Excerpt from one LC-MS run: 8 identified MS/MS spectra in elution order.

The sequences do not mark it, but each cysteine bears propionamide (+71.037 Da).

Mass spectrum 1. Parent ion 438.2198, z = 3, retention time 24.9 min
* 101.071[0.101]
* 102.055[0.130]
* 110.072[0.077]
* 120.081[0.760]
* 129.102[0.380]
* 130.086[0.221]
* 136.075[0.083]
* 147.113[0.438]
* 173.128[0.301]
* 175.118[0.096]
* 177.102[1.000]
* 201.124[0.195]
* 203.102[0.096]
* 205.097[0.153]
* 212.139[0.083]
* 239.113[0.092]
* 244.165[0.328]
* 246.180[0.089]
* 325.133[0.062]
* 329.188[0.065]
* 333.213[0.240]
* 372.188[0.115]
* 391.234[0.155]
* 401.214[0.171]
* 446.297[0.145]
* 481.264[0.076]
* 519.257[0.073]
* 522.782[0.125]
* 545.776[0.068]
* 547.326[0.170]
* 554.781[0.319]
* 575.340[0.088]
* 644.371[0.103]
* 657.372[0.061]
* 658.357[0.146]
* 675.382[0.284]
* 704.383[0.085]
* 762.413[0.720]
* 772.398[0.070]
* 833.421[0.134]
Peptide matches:
- GFM[Oxidation]KEEEISVK: very strong
Ion assignments: 102.06 = imm. E, 120.08 = imm. F, 129.10 = y1-H2O, 130.09 = y1-NH3, 147.11 = y1, 173.13 = int. IS-CO, 177.10 = a2, 201.12 = int. IS, 205.10 = b2, 246.18 = y2, 333.21 = y3, 446.30 = y4, 481.26 = y8^2, 522.78 = y9-CH4SO^2, 545.78 = y9-H2O^2, 554.78 = y9^2, 575.34 = y5, 704.38 = y6, 833.42 = y7

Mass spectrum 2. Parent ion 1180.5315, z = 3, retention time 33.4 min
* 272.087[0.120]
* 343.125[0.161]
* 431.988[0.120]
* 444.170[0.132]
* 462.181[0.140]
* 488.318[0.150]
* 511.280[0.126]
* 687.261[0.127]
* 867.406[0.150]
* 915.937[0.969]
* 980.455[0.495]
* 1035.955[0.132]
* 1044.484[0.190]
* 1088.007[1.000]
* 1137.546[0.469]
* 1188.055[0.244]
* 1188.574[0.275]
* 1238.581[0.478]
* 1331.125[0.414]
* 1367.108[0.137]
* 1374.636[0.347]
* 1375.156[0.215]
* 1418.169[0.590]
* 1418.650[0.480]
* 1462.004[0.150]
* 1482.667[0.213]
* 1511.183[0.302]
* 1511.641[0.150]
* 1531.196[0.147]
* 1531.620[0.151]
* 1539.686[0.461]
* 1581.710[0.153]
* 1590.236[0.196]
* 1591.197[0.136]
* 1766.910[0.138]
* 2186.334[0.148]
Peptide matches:
- SDSATGGESSGQTTVSQEPSGCSNQRPTEDLTVR: strong
Ion assignments: 272.09 = b3-H2O, 343.13 = b4-H2O, 444.17 = b5-H2O, 462.18 = b5, 488.32 = y4, 687.26 = b8-H2O, 867.41 = y15^2, 915.94 = y16^2, 980.46 = y17^2, 1035.96 = y18-NH3^2, 1044.48 = y18^2, 1088.01 = y19^2, 1137.55 = y20^2, 1188.06 = y21^2, 1238.58 = y22^2, 1331.13 = y24^2, 1374.64 = y25^2, 1418.17 = y26^2, 1482.67 = y27^2, 1511.18 = y28^2, 1531.20 = y29-NH3^2, 1539.69 = y29^2, 1581.71 = y30-NH3^2, 1590.24 = y30^2

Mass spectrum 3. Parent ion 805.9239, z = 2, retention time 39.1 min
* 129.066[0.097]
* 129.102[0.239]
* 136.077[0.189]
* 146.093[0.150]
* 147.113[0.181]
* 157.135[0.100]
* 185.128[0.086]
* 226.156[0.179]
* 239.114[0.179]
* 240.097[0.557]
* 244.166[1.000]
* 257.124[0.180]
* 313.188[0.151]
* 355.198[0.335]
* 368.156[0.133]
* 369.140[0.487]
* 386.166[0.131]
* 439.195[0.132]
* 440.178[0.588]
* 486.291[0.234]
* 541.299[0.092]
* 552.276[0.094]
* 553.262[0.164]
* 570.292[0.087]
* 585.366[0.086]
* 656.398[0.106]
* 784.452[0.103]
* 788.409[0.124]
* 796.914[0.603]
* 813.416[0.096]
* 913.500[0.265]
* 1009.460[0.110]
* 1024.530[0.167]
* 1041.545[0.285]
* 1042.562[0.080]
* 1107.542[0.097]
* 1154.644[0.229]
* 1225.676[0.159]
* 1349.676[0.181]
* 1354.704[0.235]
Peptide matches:
- QQEALQEQAVLEPK: very strong
Ion assignments: 129.10 = y1-H2O, 147.11 = y1, 157.14 = int. AL-CO, 185.13 = int. AL, 226.16 = y2-H2O, 239.11 = b2-H2O, 240.10 = b2-NH3, 244.17 = y2, 257.12 = b2, 313.19 = int. ALQ, 355.20 = y3-H2O, 368.16 = b3-H2O, 369.14 = b3-NH3, 386.17 = b3, 439.20 = b4-H2O, 440.18 = b4-NH3, 486.29 = y4, 552.28 = b5-H2O, 553.26 = b5-NH3, 570.29 = b5, 585.37 = y5, 656.40 = y6, 784.45 = y7, 796.91 = prec-H2O^2, 913.50 = y8, 1009.46 = b9-NH3, 1024.53 = y9-NH3, 1041.55 = y9, 1107.54 = b10-H2O, 1154.64 = y10, 1225.68 = y11, 1349.68 = b12-H2O, 1354.70 = y12

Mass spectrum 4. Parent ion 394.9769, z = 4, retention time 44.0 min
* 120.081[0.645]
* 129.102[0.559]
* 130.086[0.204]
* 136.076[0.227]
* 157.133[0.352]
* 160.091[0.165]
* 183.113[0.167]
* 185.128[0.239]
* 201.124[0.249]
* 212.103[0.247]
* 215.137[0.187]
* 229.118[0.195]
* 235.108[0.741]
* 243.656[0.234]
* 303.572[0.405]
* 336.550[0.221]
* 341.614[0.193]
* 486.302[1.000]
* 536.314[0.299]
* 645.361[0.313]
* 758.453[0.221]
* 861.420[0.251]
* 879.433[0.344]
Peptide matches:
- LDFLRPYSVPNKK: strong
Ion assignments: 120.08 = imm. F, 129.10 = y1-H2O, 130.09 = y1-NH3, 136.08 = imm. Y, 201.12 = a2, 212.10 = int. PN, 229.12 = b2, 243.66 = y4^2, 486.30 = y4, 645.36 = b5

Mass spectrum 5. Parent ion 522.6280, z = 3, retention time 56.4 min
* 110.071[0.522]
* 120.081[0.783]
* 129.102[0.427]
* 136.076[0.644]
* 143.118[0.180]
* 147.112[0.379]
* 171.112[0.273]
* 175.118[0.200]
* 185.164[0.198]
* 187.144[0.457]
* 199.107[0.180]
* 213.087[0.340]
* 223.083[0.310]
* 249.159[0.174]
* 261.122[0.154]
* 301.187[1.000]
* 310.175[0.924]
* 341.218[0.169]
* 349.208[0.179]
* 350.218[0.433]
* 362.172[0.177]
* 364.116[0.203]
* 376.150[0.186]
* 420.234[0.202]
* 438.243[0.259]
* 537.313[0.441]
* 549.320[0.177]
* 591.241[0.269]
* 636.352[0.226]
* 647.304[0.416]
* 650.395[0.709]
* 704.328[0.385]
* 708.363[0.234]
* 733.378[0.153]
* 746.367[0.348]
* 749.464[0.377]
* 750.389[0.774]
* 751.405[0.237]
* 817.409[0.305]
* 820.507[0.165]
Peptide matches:
- TPYLGDVAVIVHPGK: very strong
Ion assignments: 110.07 = imm. H, 129.10 = y1-H2O, 136.08 = imm. Y, 147.11 = y1, 171.11 = a2, 199.11 = b2, 261.12 = int. PY, 301.19 = y3, 350.22 = int. IVH, 362.17 = b3, 420.23 = y4-H2O, 438.24 = y4, 537.31 = y5, 647.30 = b6, 650.40 = y6, 746.37 = b7, 749.46 = y7, 817.41 = b8, 820.51 = y8

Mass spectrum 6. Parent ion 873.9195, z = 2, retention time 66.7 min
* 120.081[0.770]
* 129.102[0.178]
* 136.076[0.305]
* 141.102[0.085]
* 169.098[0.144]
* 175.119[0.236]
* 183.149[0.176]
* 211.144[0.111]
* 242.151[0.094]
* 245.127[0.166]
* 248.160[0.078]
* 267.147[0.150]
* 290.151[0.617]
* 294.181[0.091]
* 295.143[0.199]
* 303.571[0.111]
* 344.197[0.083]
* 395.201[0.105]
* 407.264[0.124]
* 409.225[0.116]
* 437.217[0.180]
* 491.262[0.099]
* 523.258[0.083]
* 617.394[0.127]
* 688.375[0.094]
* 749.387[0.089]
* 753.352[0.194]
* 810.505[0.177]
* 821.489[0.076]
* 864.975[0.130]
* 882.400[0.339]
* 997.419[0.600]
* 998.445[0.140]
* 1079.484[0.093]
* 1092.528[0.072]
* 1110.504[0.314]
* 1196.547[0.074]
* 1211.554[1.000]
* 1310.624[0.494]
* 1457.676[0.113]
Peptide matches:
- AAFFVTLDETEQGYR: very strong
Ion assignments: 120.08 = imm. F, 136.08 = imm. Y, 175.12 = y1, 267.15 = int. FF-CO, 290.15 = b3, 295.14 = int. FF, 395.20 = y3, 409.23 = a4, 437.22 = b4, 523.26 = y4, 753.35 = y6, 882.40 = y7, 997.42 = y8, 1110.50 = y9, 1211.55 = y10, 1310.62 = y11, 1457.68 = y12

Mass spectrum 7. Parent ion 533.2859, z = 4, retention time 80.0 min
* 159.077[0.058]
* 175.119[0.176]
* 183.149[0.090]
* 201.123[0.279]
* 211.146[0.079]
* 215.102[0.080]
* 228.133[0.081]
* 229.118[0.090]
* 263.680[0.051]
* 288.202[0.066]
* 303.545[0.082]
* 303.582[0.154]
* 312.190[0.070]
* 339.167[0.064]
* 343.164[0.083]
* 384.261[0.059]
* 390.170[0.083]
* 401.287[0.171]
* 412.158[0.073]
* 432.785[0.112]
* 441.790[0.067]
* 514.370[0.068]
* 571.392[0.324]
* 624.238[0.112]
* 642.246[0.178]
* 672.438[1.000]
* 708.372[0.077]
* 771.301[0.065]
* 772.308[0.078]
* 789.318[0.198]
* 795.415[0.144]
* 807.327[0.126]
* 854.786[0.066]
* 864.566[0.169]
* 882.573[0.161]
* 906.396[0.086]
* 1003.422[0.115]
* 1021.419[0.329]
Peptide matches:
- EYHETFVDINPLTGIILR: very strong
Ion assignments: 159.08 = int. TG, 175.12 = y1, 183.15 = int. PL-CO, 201.12 = int. DI-CO, 211.15 = int. PL, 215.10 = int. VD, 228.13 = int. IN, 229.12 = int. DI, 288.20 = y2, 312.19 = int. PLT, 384.26 = y3-NH3, 401.29 = y3, 412.16 = b3-H2O, 432.79 = y8-H2O^2, 441.79 = y8^2, 514.37 = y4, 571.39 = y5, 642.25 = b5-H2O, 672.44 = y6, 789.32 = b6-H2O, 807.33 = b6, 864.57 = y8-H2O, 882.57 = y8, 906.40 = b7, 1003.42 = b8-H2O, 1021.42 = b8

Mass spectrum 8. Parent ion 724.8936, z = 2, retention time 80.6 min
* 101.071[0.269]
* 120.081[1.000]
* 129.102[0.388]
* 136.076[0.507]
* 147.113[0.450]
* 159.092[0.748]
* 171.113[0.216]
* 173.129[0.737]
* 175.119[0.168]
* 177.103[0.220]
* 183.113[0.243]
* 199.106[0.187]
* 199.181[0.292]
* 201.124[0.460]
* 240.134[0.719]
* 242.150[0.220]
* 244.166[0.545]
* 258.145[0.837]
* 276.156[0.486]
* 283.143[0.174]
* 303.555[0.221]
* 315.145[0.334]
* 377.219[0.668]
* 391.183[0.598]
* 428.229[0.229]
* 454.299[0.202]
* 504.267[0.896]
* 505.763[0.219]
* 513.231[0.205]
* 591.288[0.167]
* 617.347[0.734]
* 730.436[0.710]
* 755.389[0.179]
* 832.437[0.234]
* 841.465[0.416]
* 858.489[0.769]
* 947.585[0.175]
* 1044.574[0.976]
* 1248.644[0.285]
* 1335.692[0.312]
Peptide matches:
- LSGFWQLILDEK: very strong
Ion assignments: 101.07 = imm. Q, 120.08 = imm. F, 129.10 = y1-H2O, 147.11 = y1, 159.09 = imm. W, 173.13 = a2, 183.11 = b2-H2O, 201.12 = b2, 240.13 = b3-H2O, 242.15 = int. QL, 258.15 = b3, 276.16 = y2, 315.15 = int. WQ, 391.18 = y3, 428.23 = int. WQL, 504.27 = y4, 591.29 = b5, 617.35 = y5, 730.44 = y6, 832.44 = b7, 841.47 = y7-NH3, 858.49 = y7, 1044.57 = y8, 1335.69 = y11

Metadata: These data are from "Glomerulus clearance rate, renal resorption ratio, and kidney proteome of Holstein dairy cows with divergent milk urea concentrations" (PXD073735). Sample origin: Bos taurus. The sample: strain: German Holstein; material: kidney cortex and medulla; medium: total mixed ration, 15% crude protein. Digestion: trypsin. Spectrometer: Q Exactive HF.